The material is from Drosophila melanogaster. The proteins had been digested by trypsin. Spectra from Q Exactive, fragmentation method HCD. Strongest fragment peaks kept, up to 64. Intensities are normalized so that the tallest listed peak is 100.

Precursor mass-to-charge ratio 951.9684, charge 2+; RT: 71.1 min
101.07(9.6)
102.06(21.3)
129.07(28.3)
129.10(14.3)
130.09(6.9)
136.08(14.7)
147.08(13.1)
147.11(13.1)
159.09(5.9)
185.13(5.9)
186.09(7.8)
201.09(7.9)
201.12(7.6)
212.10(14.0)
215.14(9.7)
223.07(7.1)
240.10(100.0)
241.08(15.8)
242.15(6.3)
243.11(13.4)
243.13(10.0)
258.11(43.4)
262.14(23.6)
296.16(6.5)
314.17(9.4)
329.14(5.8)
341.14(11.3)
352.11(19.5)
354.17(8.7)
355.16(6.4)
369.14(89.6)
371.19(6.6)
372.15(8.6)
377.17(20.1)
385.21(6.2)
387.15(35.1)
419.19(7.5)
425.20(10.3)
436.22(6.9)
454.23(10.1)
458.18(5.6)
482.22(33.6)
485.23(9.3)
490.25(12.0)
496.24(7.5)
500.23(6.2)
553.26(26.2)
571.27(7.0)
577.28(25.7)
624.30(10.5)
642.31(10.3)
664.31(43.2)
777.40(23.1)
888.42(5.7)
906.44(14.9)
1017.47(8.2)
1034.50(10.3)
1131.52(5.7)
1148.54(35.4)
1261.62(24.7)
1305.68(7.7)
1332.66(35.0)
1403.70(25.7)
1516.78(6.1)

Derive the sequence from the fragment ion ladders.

Precursor m/z 951.9684, charge 2+, neutral mass 1901.922 Da.

y series, reading in from the C-terminus, initial value water plus a proton (19.018):
y1 147.11: +128.09 = K
y2 262.14: +115.03 = D
y3 377.17: +115.03 = tentatively D
y4 490.25: +113.08 = L/I
y5 577.28: +87.03 = S
y6 664.31: +87.03 = S
y7 777.40: +113.09 = L/I
y8 906.44: +129.04 = E
y9 1034.50: +128.06 = Q
y10 1148.54: +114.04 = N
y11 1261.62: +113.08 = L/I
y12 1332.66: +71.04 = A
y13 1403.70: +71.04 = A
y14 1516.78: +113.08 = L/I
The whole peptide (MH+) lies 386.15 above the last y ion, matching an open gap

b ions read from the N-terminal end; the starting point is a proton (1.007):
b2 258.11: +257.10 = a gap, perhaps A + W, or E + Q
b3 387.15: +129.04 = E
b4 500.23: +113.08 = L/I
b5 571.27: +71.04 = A
b6 642.31: +71.04 = A

Putting the steps together: (257.10 Da)ELAALNQELSSL(115.03 Da)DK. This is not a full sequence. I and L are not distinguished.

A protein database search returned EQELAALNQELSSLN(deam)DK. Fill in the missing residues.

257.10 = EQ (calculated 257.101)
115.03 = N(deam) (calculated 115.027)
Whole peptide: calculated 1901.922 Da, measured 1901.922.

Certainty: high, 99%
Annotated peaks: 147.11 -> y(1) | 262.14 -> y(2) | 377.17 -> y(3) | 490.25 -> y(4) | 577.28 -> y(5) | 664.31 -> y(6) | 777.40 -> y(7) | 906.44 -> y(8) | 1034.50 -> y(9) | 1148.54 -> y(10) | 1261.62 -> y(11) | 1332.66 -> y(12) | 1403.70 -> y(13) | 1516.78 -> y(14) | 258.11 -> b(2) | 387.15 -> b(3) | 500.23 -> b(4) | 571.27 -> b(5) | 642.31 -> b(6) | 129.10 -> y(1)-H2O | 130.09 -> y(1)-NH3 | 1017.47 -> y(9)-NH3 | 1131.52 -> y(10)-NH3 | 240.10 -> b(2)-H2O | 241.08 -> b(2)-NH3 | 369.14 -> b(3)-H2O | 482.22 -> b(4)-H2O | 553.26 -> b(5)-H2O | 624.30 -> b(6)-H2O | 102.06 -> a(1) | 185.13 -> internal LA | 201.12 -> internal LS | 215.14 -> internal EL-CO | 243.11 -> internal NQ | 243.13 -> internal EL | 296.16 -> internal ELA-H2O | 314.17 -> internal ELA | 371.19 -> internal QEL | 372.15 -> internal NQE | 385.21 -> internal ELAA | 485.23 -> internal LNQE | 101.07 -> Q immonium